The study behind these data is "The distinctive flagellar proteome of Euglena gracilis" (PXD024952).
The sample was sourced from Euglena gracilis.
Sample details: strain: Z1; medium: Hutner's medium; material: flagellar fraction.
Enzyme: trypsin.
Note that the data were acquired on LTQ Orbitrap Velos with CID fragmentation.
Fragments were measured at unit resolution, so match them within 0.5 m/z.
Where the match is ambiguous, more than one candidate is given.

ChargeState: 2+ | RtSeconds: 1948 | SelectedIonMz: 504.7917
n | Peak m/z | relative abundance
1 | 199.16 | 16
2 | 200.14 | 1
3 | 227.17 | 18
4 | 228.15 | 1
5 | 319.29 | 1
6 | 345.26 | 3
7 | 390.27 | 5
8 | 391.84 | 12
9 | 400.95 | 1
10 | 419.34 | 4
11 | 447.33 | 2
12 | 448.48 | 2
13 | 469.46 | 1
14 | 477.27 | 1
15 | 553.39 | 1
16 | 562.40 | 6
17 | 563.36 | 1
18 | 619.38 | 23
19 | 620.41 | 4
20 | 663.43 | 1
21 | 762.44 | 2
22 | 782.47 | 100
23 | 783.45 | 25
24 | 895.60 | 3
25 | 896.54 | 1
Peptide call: ILYGGSVTAK
Posterior probability: 0.99
Elemental formula: C46H77N11O14
Monoisotopic mass: 1007.5651 Da
Precursor error: +3.7 ppm
Bonds covered: 5 of 9
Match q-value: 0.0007
Source protein: Triosephosphate isomerase (Q6VEG6)
Position in protein: 211-220
Observed mass: 1007.569 Da
Fragment matches:
782.47: y8
783.45: y8 13C
619.38: y7
227.17: b2
199.16: a2
391.84: y8^2
562.40: y6
390.27: b3
419.34: a4
620.41: y7 13C
895.60: y9
448.48: y9^2
447.33: b4
896.54: y9 13C
319.29: y3